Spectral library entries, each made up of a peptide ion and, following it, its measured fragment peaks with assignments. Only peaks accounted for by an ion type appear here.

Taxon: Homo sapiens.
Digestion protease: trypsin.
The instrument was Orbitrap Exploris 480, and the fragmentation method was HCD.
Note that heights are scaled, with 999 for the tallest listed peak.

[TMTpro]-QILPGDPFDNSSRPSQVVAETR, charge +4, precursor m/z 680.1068
1) picco 433.2730: 999 [b1]
2) picco 546.3569: 781 [b2]
3) picco 895.4454: 426 [y16(2+)]
4) picco 659.4410: 334 [b3]
5) picco 175.1191: 313 [y1]
6) picco 276.1668: 311 [y2]
7) picco 715.8732: 310 [y13(2+)]
8) picco 270.1084: 255 [internal PGD]
9) picco 305.2148: 247 [tag ion]
10) picco 986.5262: 191 [y9]
11) picco 120.0809: 154 [Imm-F]
12) picco 773.3851: 139 [y14(2+)]
13) picco 518.3622: 115 [a2]
14) picco 1029.9956: 94 [y19(2+)]
15) picco 405.2785: 88 [a1]
16) picco 259.1404: 86 [y2-NH3]
17) picco 158.0924: 80 [y1-NH3]
18) picco 155.0818: 78 [internal PG]
19) picco 886.9371: 72 [y16-NH3(2+)]
20) picco 476.2465: 54 [y4]
21) picco 981.4690: 47 [y18(2+)]
22) picco 658.8514: 46 [y12(2+)]
P(correct): 0.99

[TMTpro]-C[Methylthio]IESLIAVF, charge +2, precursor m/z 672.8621
1) picco 783.3682: 999 [b4]
2) picco 765.3594: 493 [b4-H2O]
3) picco 896.4549: 411 [b5]
4) picco 696.3391: 366 [b3]
5) picco 567.2968: 335 [b2]
6) picco 305.2153: 161 [tag ion]
7) picco 120.0813: 133 [Imm-F]
P(correct): 0.95

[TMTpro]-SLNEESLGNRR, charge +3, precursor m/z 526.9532
1) picco 175.1191: 999 [y1]
2) picco 392.2467: 551 [b1]
3) picco 485.2582: 524 [y4-NH3]
4) picco 619.3737: 413 [b3]
5) picco 685.3745: 411 [y6-NH3]
6) picco 505.3307: 351 [b2]
7) picco 112.0871: 294 [Imm-R-NH3]
8) picco 351.7043: 257 [y6(2+)]
9) picco 814.4174: 247 [y7-NH3]
10) picco 1057.5029: 233 [y9-NH3]
11) picco 173.1286: 230 [internal SL-CO]
12) picco 748.4146: 196 [b4]
13) picco 598.3424: 172 [y5-NH3]
14) picco 943.4589: 155 [y8-NH3]
15) picco 305.2152: 133 [tag ion]
16) picco 1170.5873: 130 [y10-NH3]
17) picco 702.4020: 130 [y6]
18) picco 416.2257: 121 [y7(2+)]
19) picco 502.2837: 111 [y4]
20) picco 158.0925: 93 [y1-NH3]
21) picco 720.4207: 84 [a4]
22) picco 244.0925: 74 [internal NE]
23) picco 428.2378: 70 [y3-NH3]
24) picco 877.4603: 69 [b5]
25) picco 201.1236: 69 [internal SL]
26) picco 477.3358: 65 [a2]
27) picco 831.4443: 63 [y7]
P(correct): 0.99

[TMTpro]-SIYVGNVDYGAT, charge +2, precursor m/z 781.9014
1) picco 668.3943: 999 [b3]
2) picco 136.0759: 862 [Imm-Y]
3) picco 505.3306: 482 [b2]
4) picco 767.4620: 402 [b4]
5) picco 938.5275: 379 [b6]
6) picco 824.4839: 334 [b5]
7) picco 392.2471: 324 [b1]
8) picco 230.1136: 192 [y3-H2O]
9) picco 173.0923: 174 [y2-H2O]
10) picco 305.2145: 169 [tag ion]
11) picco 221.0922: 159 [internal YG]
12) picco 271.1401: 137 [internal VGN]
13) picco 251.1029: 130 [internal DY-CO]
14) picco 640.4010: 127 [a3]
15) picco 120.0658: 112 [y1]
16) picco 279.0983: 105 [internal DY]
17) picco 910.5340: 83 [a6]
18) picco 336.1198: 82 [internal DYG]
19) picco 172.0720: 79 [internal GN]
20) picco 477.3360: 75 [a2]
21) picco 1152.6249: 74 [b8]
22) picco 487.3213: 72 [b2-H2O]
23) picco 739.4695: 61 [a4]
24) picco 292.1297: 51 [internal YGA]
25) picco 386.1658: 36 [internal GNVD]
26) picco 191.1030: 36 [y2]
27) picco 186.1239: 35 [internal NV-CO]
28) picco 214.1191: 35 [internal NV]
29) picco 215.1030: 33 [internal VD]
P(correct): 0.99

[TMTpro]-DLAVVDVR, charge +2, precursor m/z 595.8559
1) picco 274.1874: 999 [y2]
2) picco 175.1191: 270 [y1]
3) picco 604.3625: 144 [b3]
4) picco 771.4720: 140 [y7]
5) picco 420.2415: 103 [b1]
6) picco 703.4313: 86 [b4]
7) picco 257.1609: 82 [y2-NH3]
8) picco 917.5266: 75 [b6]
9) picco 533.3254: 65 [b2]
10) picco 158.0926: 56 [y1-NH3]
11) picco 305.2145: 34 [tag ion]
12) picco 372.1885: 20 [y3-NH3]
13) picco 802.4983: 20 [b5]
14) picco 389.2148: 18 [y3]
15) picco 215.1026: 18 [internal VD]
16) picco 576.3669: 16 [a3]
17) picco 112.0871: 16 [Imm-R-NH3]
18) picco 675.4355: 15 [a4]
19) picco 187.1079: 15 [internal VD-CO]
20) picco 284.1972: 14 [internal LAV]
21) picco 314.1711: 13 [internal VVD]
22) picco 587.3524: 13 [y5]
23) picco 505.3287: 12 [a2]
24) picco 658.3874: 11 [y6]
25) picco 185.1286: 11 [internal LA]
P(correct): 0.99